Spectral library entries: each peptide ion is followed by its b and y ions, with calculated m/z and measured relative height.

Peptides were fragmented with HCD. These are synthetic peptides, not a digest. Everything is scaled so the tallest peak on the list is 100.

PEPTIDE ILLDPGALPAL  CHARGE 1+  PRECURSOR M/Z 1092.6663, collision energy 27
  (203.1390 1%) <y2>
  (227.1754 3%) <b2>
  (300.1918 13%) <y3>
  (340.2595 2%) <b3>
  (413.2758 8%) <y4>
  (455.2864 6%) <b4>
  (484.3130 1%) <y5>
  (552.3392 1%) <b5>
  (609.3607 2%) <b6>
  (638.3872 34%) <y7>
  (680.3978 57%) <b7>
  (753.4141 3%) <y8>
  (793.4818 100%) <b8>
  (866.4982 1%) <y9>
  (890.5346 2%) <b9>
  (961.5717 3%) <b10>
  (979.5823 1%) <y10>

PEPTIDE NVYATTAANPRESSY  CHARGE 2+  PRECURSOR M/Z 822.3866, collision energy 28
  (182.0812 4%) <y1>
  (214.1186 100%) <b2>
  (269.1132 6%) <y2>
  (356.1452 1%) <y3>
  (377.1819 77%) <b3>
  (448.2191 32%) <b4>
  (548.2569 2%) <y10++>
  (549.2667 14%) <b5>
  (598.7808 5%) <y11++>
  (634.2993 1%) <y12++>
  (641.2889 7%) <y5>
  (650.3144 4%) <b6>
  (715.8309 8%) <y13++>
  (721.3515 10%) <b7>
  (738.3417 88%) <y6>
  (792.3887 8%) <b8>
  (852.3846 57%) <y7>
  (906.4316 4%) <b9>
  (923.4218 93%) <y8>
  (994.4589 76%) <y9>
  (1095.5065 70%) <y10>
  (1159.5854 2%) <b11>
  (1196.5542 89%) <y11>
  (1267.5913 67%) <y12>
  (1288.6281 1%) <b12>
  (1375.6600 2%) <b13>
  (1430.6547 50%) <y13>

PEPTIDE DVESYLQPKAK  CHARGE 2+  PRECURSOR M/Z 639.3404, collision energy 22
  (147.1128 11%) <y1>
  (215.1026 59%) <b2>
  (218.1499 12%) <y2>
  (344.1452 33%) <b3>
  (346.2449 2%) <y3>
  (424.2554 2%) <y7++>
  (431.1772 19%) <b4>
  (443.2976 89%) <y4>
  (467.7715 13%) <y8++>
  (532.2928 100%) <y9++>
  (571.3562 30%) <y5>
  (581.8270 23%) <y10++>
  (594.2406 14%) <b5>
  (684.4403 59%) <y6>
  (707.3246 24%) <b6>
  (835.3832 18%) <b7>
  (847.5036 36%) <y7>
  (934.5356 67%) <y8>
  (1060.5310 1%) <b9>
  (1063.5782 50%) <y9>
  (1131.5681 11%) <b10>

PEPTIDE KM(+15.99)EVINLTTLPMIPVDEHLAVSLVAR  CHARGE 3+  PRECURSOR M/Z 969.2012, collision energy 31
  (175.1190 15%) <y1>
  (246.1561 6%) <y2>
  (276.1376 4%) <b2>
  (345.2245 3%) <y3>
  (483.2982 10%) <y9++>
  (504.2487 9%) <b4>
  (545.3406 15%) <y5>
  (547.8195 5%) <y10++>
  (605.3329 11%) <y11++>
  (617.3327 14%) <b5>
  (628.8496 8%) <b11++>
  (644.4090 12%) <y6>
  (703.3936 98%) <y13++>
  (715.4461 35%) <y7>
  (731.3756 10%) <b6>
  (759.9355 11%) <y14++>
  (828.5302 26%) <y8>
  (844.4597 11%) <b7>
  (873.9822 23%) <y16++>
  (930.5242 5%) <y17++>
  (945.5074 8%) <b8>
  (965.5891 17%) <y9>
  (1039.5366 4%) <b18++>
  (1046.5551 11%) <b9>
  (1094.6317 17%) <y10>
  (1159.6392 29%) <b10>
  (1209.6586 11%) <y11>
  (1308.7271 7%) <y12>
  (1387.7324 9%) <b12>
  (1405.7798 100%) <y13>
  (1500.8164 8%) <b13>
  (1746.9572 16%) <y16>

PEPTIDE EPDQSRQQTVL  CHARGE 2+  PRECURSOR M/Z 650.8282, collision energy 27
  (132.1019 31%) <y1>
  (227.1026 4%) <b2>
  (231.1703 100%) <y2>
  (332.2180 17%) <y3>
  (460.2766 5%) <y4>
  (470.1881 6%) <b4>
  (485.2229 11%) <b8++>
  (535.7467 87%) <b9++>
  (585.2809 81%) <b10++>
  (586.3069 34%) <y10++>
  (588.3351 5%) <y5>
  (713.3213 8%) <b6>
  (744.4363 20%) <y6>
  (831.4683 45%) <y7>
  (841.3799 10%) <b7>
  (959.5269 19%) <y8>
  (969.4385 24%) <b8>
  (1070.4861 39%) <b9>
  (1074.5538 25%) <y9>
  (1169.5546 8%) <b10>

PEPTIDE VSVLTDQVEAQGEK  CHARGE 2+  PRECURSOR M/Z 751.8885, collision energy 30
  (147.1128 6%) <y1>
  (187.1077 23%) <b2>
  (286.1761 28%) <b3>
  (333.1768 17%) <y3>
  (399.2602 8%) <b4>
  (461.2354 12%) <y4>
  (500.3079 3%) <b5>
  (532.2725 24%) <y5>
  (552.7620 5%) <y10++>
  (609.3041 6%) <y11++>
  (615.3348 1%) <b6>
  (658.8383 3%) <y12++>
  (661.3151 33%) <y6>
  (743.3934 7%) <b7>
  (760.3835 24%) <y7>
  (842.4618 1%) <b8>
  (888.4421 21%) <y8>
  (1003.4691 58%) <y9>
  (1104.5167 100%) <y10>
  (1217.6008 44%) <y11>
  (1316.6692 7%) <y12>
  (1403.7013 3%) <y13>

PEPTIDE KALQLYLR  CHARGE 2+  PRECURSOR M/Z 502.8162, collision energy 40
  (175.1190 60%) <y1>
  (200.1394 13%) <b2>
  (288.2030 12%) <y2>
  (313.2234 7%) <b3>
  (346.7081 1%) <y5++>
  (441.2820 1%) <b4>
  (451.2664 25%) <y3>
  (554.3661 2%) <b5>
  (564.3504 47%) <y4>
  (692.4090 54%) <y5>
  (717.4294 1%) <b6>
  (805.4930 83%) <y6>
  (830.5134 1%) <b7>
  (876.5302 100%) <y7>

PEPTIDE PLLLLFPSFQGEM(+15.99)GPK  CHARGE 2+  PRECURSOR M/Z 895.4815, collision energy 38
  (147.1128 1%) <y1>
  (211.1441 94%) <b2>
  (244.1656 5%) <y2>
  (301.1870 9%) <y3>
  (324.2282 100%) <b3>
  (437.3122 36%) <b4>
  (448.2224 8%) <y4>
  (547.2527 1%) <y10++>
  (550.3963 7%) <b5>
  (577.2650 2%) <y5>
  (634.2865 8%) <y6>
  (697.4647 1%) <b6>
  (762.3451 2%) <y7>
  (909.4135 2%) <y8>
  (996.4455 2%) <y9>
  (1093.4983 13%) <y10>
  (1240.5667 4%) <y11>
  (1353.6508 2%) <y12>
  (1466.7349 1%) <y13>

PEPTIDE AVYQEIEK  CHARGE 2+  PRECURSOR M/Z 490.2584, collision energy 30
  (147.1128 16%) <y1>
  (171.1128 31%) <b2>
  (276.1554 6%) <y2>
  (389.2395 6%) <y3>
  (405.2056 21%) <y6++>
  (454.7398 2%) <y7++>
  (518.2820 17%) <y4>
  (591.2773 2%) <b5>
  (646.3406 20%) <y5>
  (809.4039 100%) <y6>
  (908.4724 4%) <y7>

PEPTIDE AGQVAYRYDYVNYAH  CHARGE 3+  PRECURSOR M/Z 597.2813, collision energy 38
  (129.0659 18%) <b2>
  (156.0768 100%) <y1>
  (227.1139 25%) <y2>
  (257.1244 23%) <b3>
  (356.1928 2%) <b4>
  (390.1772 6%) <y3>
  (427.2299 1%) <b5>
  (441.1931 1%) <y7++>
  (504.2201 6%) <y4>
  (600.7753 1%) <y9++>
  (603.2885 2%) <y5>
  (682.3069 1%) <y10++>
  (717.8255 4%) <y11++>
  (746.3944 1%) <b7>
  (766.3519 1%) <y6>
  (767.3597 2%) <y12++>
  (831.3890 1%) <y13++>
  (859.8997 1%) <y14++>
  (1024.4846 2%) <b9>
  (1044.4421 1%) <y8>
  (1187.5480 1%) <b10>
  (1563.7227 1%) <b13>